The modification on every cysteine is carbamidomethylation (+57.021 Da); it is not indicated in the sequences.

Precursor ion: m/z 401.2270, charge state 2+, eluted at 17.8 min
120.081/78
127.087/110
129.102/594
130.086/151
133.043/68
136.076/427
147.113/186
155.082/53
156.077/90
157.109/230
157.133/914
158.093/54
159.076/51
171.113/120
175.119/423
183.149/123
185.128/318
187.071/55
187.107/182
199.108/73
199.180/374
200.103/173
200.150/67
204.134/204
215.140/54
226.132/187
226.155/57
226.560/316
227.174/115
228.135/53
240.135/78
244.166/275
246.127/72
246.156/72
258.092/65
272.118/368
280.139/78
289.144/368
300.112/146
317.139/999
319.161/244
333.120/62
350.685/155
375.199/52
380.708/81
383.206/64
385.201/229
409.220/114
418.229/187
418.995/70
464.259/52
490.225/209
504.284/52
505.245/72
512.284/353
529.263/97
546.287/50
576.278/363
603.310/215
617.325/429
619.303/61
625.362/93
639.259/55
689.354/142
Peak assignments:
147.113,y1+
204.134,y2+
319.161,y3+
418.229,y4+
546.287,y5+
617.325,y6+
185.128,b2+
129.102,y1-H2O+
130.086,y1-NH3+
187.107,y2-NH3+
529.263,y5-NH3+
157.133,a2+
Potential peptides:
#1 ALAQVDGK 0.99
Mods: none
Formula: C34H60N10O12
Bond coverage: 6 of 7
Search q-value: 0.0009
Stretches of unproven order: A1-L2

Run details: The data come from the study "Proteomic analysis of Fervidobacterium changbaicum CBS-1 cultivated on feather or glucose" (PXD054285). Sample source (organism): Fervidobacterium changbaicum. Sample details: strain: CBS-1; genome: CP026721. The protease here was trypsin. The peptides were measured on Orbitrap Exploris 480.